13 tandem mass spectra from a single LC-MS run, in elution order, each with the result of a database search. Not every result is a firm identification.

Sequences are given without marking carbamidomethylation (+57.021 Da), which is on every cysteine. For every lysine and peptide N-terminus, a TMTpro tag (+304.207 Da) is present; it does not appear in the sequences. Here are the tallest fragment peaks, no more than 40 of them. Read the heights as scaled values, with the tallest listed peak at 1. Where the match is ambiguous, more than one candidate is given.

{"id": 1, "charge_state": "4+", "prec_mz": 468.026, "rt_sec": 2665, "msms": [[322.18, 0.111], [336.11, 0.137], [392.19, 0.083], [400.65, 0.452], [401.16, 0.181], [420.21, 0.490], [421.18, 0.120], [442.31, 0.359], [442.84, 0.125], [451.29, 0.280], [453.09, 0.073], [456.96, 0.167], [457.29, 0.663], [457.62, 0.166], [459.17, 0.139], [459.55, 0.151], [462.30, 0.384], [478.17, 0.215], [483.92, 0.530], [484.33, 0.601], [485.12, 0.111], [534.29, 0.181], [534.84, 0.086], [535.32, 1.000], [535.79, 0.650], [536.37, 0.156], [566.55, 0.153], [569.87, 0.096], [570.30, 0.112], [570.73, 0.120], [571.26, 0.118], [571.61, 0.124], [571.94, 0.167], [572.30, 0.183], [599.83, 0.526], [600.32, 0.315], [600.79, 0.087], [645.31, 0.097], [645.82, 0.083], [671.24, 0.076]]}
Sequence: DNHEWKK (confident)
Modifications: only the fixed ones; Formula: C66[13C]21H136N16[15N]6O22; Monoisotopic mass: 1868.0726 Da; Bonds covered: 6 of 6; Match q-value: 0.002; Organism: Macaca mulatta; Precursor neutral mass: 1868.075 Da
Peak identities: b3++ at 336.11 | b4++ at 400.65 | b1 at 420.21 | b1 iso1 at 421.18 | y2++ at 442.31 | y1 at 451.29 | y6+++ at 484.33 | b2 at 534.29 | y4++ at 599.83 | b3 at 671.24

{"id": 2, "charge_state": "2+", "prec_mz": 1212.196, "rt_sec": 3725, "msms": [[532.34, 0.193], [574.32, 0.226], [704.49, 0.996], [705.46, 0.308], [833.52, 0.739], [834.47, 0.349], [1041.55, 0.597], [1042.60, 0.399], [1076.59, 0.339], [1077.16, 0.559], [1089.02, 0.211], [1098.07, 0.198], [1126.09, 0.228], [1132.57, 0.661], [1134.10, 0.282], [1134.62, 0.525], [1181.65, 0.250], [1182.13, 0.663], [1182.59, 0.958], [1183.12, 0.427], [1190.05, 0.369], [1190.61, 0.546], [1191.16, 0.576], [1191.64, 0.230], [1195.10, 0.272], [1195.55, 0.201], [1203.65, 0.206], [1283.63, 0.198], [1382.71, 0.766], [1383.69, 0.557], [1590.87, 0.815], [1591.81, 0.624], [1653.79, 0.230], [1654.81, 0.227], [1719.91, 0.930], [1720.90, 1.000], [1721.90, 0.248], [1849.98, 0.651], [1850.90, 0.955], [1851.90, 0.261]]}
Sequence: LRPVAAEVYGTEEKPR (probable)
Modifications: only the fixed ones; Formula: C96[13C]14H181N25[15N]4O31; Monoisotopic mass: 2422.3829 Da; Bonds covered: 7 of 15; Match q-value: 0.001; Precursor neutral mass: 2422.377 Da
Peak identities: b2 at 574.32 | y3 at 704.49 | y3 iso1 at 705.46 | y4 at 833.52 | y4 iso1 at 834.47 | b7 at 1041.55 | b7 iso1 at 1042.60 | b14++ at 1076.59 | y8 at 1283.63 | y9 at 1382.71 | y9 iso1 at 1383.69 | b12 at 1590.87 | b12 iso1 at 1591.81 | y12 at 1653.79 | y12 iso1 at 1654.81 | b13 at 1719.91 | b13 iso1 at 1720.90 | y14 at 1849.98

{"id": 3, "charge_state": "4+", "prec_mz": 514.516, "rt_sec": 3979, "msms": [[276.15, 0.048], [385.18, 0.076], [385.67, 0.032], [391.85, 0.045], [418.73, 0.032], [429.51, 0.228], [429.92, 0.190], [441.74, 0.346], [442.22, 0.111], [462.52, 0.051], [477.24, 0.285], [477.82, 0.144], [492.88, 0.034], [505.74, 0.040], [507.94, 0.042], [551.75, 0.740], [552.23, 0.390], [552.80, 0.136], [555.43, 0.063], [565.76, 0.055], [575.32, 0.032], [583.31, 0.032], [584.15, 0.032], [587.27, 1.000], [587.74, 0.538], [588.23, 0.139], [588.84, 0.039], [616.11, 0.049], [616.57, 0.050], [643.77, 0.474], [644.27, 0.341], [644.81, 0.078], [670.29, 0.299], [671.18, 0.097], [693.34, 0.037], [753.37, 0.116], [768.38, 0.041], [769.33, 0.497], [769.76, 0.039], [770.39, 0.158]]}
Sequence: YSDVIAGQFYGHTHR (probable)
Modifications: only the fixed ones; Formula: C87[13C]7H136N24[15N]2O26; Monoisotopic mass: 2054.0295 Da; Bonds covered: 6 of 14; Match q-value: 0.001; Precursor neutral mass: 2054.035 Da
Peak identities: y11+++ at 429.92 | b6++ at 477.24 | b7++ at 505.74 | y9++ at 551.75 | b2 at 555.43 | y10++ at 587.27 | y11++ at 644.27 | b3 at 670.29 | b3 iso1 at 671.18 | y12++ at 693.34 | b11++ or y6-NH3 at 753.37 | b4 at 769.33

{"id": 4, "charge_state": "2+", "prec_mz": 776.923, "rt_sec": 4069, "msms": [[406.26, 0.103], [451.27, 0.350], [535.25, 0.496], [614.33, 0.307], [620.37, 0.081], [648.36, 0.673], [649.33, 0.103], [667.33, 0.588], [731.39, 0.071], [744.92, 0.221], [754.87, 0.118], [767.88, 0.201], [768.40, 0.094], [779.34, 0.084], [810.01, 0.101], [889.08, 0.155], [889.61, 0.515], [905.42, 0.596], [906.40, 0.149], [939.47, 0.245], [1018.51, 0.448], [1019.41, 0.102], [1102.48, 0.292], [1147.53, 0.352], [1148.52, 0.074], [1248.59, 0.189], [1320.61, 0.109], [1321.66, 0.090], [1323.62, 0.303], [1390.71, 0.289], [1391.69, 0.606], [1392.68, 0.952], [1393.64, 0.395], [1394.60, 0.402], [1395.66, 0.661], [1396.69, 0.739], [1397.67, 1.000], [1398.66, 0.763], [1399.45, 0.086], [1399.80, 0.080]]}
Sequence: unidentified
Precursor neutral mass: 1551.831 Da

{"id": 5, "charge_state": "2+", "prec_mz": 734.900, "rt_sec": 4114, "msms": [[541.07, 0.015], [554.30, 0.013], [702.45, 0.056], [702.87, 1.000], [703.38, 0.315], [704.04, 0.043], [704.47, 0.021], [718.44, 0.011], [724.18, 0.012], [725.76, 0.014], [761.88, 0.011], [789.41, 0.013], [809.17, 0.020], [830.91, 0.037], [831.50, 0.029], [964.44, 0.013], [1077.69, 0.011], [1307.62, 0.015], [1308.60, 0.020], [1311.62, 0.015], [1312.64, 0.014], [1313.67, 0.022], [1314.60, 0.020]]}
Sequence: SLGNIVM[Oxidation]VCR (probable)
Modifications: oxidation on M7; Formula: C55[13C]7H110N16[15N]2O18S2; Monoisotopic mass: 1467.7862 Da; Bonds covered: 1 of 9; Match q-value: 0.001; Precursor neutral mass: 1467.785 Da
Peak identities: b5 at 789.41

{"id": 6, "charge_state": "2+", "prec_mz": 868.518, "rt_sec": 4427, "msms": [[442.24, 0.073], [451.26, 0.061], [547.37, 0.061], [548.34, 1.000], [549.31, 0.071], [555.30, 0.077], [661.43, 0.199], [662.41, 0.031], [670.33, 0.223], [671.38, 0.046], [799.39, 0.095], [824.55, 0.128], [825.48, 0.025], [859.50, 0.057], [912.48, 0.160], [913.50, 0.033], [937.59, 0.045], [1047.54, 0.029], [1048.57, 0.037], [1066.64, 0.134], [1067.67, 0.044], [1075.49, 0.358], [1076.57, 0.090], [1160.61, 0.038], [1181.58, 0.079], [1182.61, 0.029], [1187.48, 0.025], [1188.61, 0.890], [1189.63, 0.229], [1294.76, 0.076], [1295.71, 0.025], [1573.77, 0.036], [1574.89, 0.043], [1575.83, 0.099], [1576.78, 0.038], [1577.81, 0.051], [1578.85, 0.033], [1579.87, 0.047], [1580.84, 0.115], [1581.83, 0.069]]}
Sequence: HIDELYLPK (confident)
Modifications: only the fixed ones; Formula: C69[13C]14H132N14[15N]4O21; Monoisotopic mass: 1735.0166 Da; Bonds covered: 8 of 8; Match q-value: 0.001; Precursor neutral mass: 1735.021 Da
Peak identities: b1 at 442.24 | y1 at 451.26 | y2 at 548.34 | y2 iso1 at 549.31 | b2 at 555.30 | y3 at 661.43 | y3 iso1 at 662.41 | b3 at 670.33 | b3 iso1 at 671.38 | b4 at 799.39 | y4 at 824.55 | y4 iso1 at 825.48 | prec-H2O++ at 859.50 | b5 at 912.48 | b5 iso1 at 913.50 | y5 at 937.59 | a6 at 1047.54 | y6-H2O at 1048.57 | y6 at 1066.64 | y6 iso1 at 1067.67 | b6 at 1075.49 | b6 iso1 at 1076.57 | a7 at 1160.61 | y7 at 1181.58 | y7 iso1 at 1182.61 | b7 at 1188.61 | b7 iso1 at 1189.63 | y8 at 1294.76 | y8 iso1 at 1295.71

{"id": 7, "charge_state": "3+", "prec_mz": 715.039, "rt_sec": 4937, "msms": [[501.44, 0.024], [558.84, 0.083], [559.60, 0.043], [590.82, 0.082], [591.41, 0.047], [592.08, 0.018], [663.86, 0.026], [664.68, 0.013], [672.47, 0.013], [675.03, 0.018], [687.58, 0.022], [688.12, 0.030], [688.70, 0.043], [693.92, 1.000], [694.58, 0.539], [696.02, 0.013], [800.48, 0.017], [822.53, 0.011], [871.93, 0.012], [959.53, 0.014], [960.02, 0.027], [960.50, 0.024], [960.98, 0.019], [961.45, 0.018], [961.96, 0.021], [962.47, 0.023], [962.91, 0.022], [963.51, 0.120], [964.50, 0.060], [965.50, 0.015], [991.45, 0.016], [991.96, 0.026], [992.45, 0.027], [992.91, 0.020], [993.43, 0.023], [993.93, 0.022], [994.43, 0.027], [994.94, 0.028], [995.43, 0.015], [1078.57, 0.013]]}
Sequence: RM[Oxidation]PCAEDYLSVVLNR (probable)
Modifications: oxidation on M2; Formula: C85[13C]7H152N24[15N]2O28S2; Monoisotopic mass: 2142.0886 Da; Bonds covered: 2 of 14; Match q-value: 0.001; Precursor neutral mass: 2142.095 Da
Peak identities: y4 at 501.44 | b7++ at 590.82 | y8 at 963.51 | y8 iso1 at 964.50

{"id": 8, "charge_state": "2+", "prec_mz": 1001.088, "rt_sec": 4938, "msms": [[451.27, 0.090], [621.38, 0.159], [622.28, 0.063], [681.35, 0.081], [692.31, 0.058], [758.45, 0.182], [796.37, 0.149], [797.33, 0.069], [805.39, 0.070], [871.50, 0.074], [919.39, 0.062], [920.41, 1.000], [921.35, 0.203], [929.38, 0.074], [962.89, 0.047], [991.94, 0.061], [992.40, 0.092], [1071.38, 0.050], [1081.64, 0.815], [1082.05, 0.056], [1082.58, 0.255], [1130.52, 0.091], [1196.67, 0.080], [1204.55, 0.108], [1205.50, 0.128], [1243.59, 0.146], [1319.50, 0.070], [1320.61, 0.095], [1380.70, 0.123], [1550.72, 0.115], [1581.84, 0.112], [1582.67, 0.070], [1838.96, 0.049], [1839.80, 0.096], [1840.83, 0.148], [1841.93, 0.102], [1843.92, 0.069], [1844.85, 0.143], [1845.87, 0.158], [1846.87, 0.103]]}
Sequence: DNSALDPIIHGLK (confident)
Modifications: only the fixed ones; Formula: C77[13C]14H151N19[15N]4O26; Monoisotopic mass: 2000.1552 Da; Bonds covered: 8 of 12; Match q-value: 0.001; Precursor neutral mass: 2000.161 Da
Peak identities: y1 at 451.27 | y3 at 621.38 | y3 iso1 at 622.28 | b4 at 692.31 | y4 at 758.45 | b5 at 805.39 | y5 at 871.50 | b6 at 920.41 | b6 iso1 at 921.35 | prec-H2O++ at 991.94 | y7 at 1081.64 | b8 at 1130.52 | y8 at 1196.67 | b9 at 1243.59 | b10 or y10 at 1380.70 | b12 at 1550.72 | y12 at 1581.84 | y12 iso1 at 1582.67

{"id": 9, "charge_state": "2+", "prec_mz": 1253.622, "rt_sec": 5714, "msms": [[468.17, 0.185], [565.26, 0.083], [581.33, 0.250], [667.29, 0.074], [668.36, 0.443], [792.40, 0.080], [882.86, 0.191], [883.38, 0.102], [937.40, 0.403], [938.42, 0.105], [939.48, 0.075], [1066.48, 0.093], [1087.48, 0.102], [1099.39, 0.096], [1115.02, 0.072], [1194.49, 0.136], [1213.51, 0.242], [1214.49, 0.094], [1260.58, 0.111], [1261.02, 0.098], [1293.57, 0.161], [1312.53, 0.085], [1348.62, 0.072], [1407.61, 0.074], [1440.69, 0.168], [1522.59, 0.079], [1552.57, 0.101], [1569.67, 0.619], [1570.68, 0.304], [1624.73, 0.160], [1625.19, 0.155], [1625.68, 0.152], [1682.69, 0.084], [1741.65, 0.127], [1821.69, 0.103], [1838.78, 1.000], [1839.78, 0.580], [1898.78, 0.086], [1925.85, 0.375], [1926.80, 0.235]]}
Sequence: unidentified
Precursor neutral mass: 2505.229 Da

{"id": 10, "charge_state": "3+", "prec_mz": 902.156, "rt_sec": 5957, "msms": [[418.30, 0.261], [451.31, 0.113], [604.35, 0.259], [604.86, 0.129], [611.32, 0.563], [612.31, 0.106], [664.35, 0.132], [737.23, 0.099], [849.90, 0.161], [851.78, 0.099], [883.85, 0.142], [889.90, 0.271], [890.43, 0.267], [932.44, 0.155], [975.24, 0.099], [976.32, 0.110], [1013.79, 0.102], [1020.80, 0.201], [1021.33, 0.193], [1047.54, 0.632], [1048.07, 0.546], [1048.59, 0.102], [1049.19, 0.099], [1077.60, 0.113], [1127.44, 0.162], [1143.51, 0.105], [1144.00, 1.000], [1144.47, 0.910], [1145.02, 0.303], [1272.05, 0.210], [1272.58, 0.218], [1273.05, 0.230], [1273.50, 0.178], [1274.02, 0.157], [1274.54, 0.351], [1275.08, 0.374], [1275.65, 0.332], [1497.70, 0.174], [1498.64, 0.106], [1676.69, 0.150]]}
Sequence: IPYYPEVESDLRIVDCK (probable)
Modifications: only the fixed ones; Formula: C110[13C]14H196N24[15N]4O36S; Monoisotopic mass: 2703.4439 Da; Bonds covered: 6 of 16; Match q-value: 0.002; Precursor neutral mass: 2703.446 Da
Peak identities: b1 at 418.30 | y1 at 451.31 | y7++ at 604.35 | y2 at 611.32 | y2 iso1 at 612.31 | y12++ or b12++ at 883.85 | y13++ at 932.44 | y14++ at 1013.79 | b15++ at 1047.54 | y6-NH3 at 1077.60 | b16++ at 1127.44 | y16++ at 1144.00 | b10 at 1497.70 | b10 iso1 at 1498.64

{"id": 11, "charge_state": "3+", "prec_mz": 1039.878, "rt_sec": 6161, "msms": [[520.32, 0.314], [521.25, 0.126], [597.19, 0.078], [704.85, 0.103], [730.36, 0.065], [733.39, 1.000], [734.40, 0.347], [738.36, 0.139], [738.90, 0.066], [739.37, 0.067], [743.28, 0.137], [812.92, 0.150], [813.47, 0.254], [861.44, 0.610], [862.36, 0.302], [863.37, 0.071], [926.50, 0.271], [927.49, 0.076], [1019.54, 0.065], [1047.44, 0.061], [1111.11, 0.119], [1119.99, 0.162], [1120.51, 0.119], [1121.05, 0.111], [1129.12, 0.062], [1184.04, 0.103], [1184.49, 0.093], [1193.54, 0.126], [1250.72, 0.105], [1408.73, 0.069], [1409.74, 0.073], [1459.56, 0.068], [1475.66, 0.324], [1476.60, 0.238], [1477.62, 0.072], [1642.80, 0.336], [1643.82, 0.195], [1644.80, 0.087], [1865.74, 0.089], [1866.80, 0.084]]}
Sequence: SGAPPVINPLGTSFPDDTSVQPSFQVR (probable)
Modifications: only the fixed ones; Formula: C133[13C]7H218N34[15N]2O44; Monoisotopic mass: 3116.6103 Da; Bonds covered: 9 of 26; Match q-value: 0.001; Precursor neutral mass: 3116.612 Da
Peak identities: b3 at 520.32 | b3 iso1 at 521.25 | b12++ at 704.85 | y6 at 733.39 | y6 iso1 at 734.40 | y13++ at 738.36 | b14-H2O++ at 812.92 | b6 at 813.47 | y7 at 861.44 | y7 iso1 at 862.36 | b7 at 926.50 | b7 iso1 at 927.49 | y9 at 1047.44 | b20-H2O++ at 1119.99 | b20++ at 1129.12 | b21-H2O++ at 1184.04 | b21++ or y22-H2O++ at 1193.54 | b10 at 1250.72 | b12 at 1408.73 | b12 iso1 at 1409.74 | y13 at 1475.66 | y13 iso1 at 1476.60 | b14 at 1642.80 | b14 iso1 at 1643.82

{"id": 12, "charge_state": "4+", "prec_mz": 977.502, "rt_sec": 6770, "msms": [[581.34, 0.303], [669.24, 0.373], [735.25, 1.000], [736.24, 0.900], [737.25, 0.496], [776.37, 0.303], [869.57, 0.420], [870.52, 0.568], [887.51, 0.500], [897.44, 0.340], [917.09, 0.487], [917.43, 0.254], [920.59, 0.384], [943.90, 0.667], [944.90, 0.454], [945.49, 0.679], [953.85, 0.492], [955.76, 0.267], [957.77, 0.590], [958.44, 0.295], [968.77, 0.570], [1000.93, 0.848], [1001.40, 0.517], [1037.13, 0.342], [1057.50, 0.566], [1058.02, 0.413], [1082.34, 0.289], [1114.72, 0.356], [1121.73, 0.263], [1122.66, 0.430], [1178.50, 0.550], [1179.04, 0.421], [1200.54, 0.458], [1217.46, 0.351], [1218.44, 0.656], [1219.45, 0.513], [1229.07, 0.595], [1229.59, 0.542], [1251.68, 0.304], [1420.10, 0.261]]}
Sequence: YLPEIMNDGLTNQINNPEVDVDITRPDTFIR (probable)
Modifications: only the fixed ones; Formula: C165[13C]7H273N43[15N]2O56S; Monoisotopic mass: 3905.9794 Da; Bonds covered: 8 of 30; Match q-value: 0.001; Precursor neutral mass: 3905.979 Da
Peak identities: b2 at 581.34 | b5 at 920.59 | y16++ at 943.90 | y17++ at 1000.93 | y18++ at 1057.50 | y19++ at 1121.73 | y20++ at 1178.50 | y21++ at 1229.07 | y25-H2O++ or y25-NH3++ at 1420.10

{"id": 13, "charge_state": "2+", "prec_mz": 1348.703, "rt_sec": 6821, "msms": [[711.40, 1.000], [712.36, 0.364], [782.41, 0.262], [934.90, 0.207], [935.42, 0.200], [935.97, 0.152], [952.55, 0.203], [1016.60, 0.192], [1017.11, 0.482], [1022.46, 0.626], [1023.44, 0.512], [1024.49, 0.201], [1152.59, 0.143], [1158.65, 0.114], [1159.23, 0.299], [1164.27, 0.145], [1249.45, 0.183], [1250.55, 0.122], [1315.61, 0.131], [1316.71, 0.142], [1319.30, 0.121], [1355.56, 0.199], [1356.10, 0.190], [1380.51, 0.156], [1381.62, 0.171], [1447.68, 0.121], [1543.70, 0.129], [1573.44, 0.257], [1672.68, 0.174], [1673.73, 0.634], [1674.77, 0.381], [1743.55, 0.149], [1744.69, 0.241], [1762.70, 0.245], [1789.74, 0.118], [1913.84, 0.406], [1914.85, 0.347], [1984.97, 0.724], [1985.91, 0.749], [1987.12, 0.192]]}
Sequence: no confident match
Precursor neutral mass: 2695.391 Da

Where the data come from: The sample was obtained from Macaca mulatta. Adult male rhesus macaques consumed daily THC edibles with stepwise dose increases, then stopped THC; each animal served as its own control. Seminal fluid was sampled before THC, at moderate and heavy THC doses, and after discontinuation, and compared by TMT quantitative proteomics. Sample conditions: run type: fraction series; material: seminal fluid; mixed conditions: pre-THC, moderate THC, heavy THC and post-discontinuation samples plus pooled reference. The protease used was trypsin. Recorded on Orbitrap Fusion. Expect fragment mass errors of up to 0.5 m/z.